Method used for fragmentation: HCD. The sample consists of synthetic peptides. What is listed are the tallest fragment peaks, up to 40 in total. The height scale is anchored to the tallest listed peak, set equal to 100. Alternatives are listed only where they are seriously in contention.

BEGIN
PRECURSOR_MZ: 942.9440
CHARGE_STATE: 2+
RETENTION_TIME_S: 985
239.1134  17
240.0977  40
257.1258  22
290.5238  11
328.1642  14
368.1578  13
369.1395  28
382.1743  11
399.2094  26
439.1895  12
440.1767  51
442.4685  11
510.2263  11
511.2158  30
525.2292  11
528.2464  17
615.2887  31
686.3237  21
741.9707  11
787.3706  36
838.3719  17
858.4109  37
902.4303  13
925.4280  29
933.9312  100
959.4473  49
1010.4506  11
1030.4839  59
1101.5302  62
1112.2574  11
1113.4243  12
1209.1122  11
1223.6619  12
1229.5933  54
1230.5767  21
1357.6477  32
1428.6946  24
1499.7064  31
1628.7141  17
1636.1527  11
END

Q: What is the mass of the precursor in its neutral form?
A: It is 1883.873 Da, since (m/z − 1.00728) × 2 gives that value.

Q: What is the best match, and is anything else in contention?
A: {"QQEAAQQAATATASEHSR": 0.99}

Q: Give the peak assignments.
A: 239.1134: b2-H2O+, 240.0977: b2-NH3+, 257.1258: b2+, 328.1642: int. AQQ, 368.1578: b3-H2O+, 369.1395: b3-NH3+, 399.2094: y3+, 439.1895: b4-H2O+, 440.1767: b4-NH3+, 510.2263: b5-H2O+, 511.2158: b5-NH3+, 528.2464: b5+, 615.2887: y5+, 686.3237: y6+, 787.3706: y7+, 838.3719: b8-NH3+, 858.4109: y8+, 933.9312: parent-H2O++, 959.4473: y9+, 1010.4506: b10-NH3+, 1030.4839: y10+, 1101.5302: y11+, 1229.5933: y12+, 1357.6477: b14+, 1428.6946: y14+, 1499.7064: y15+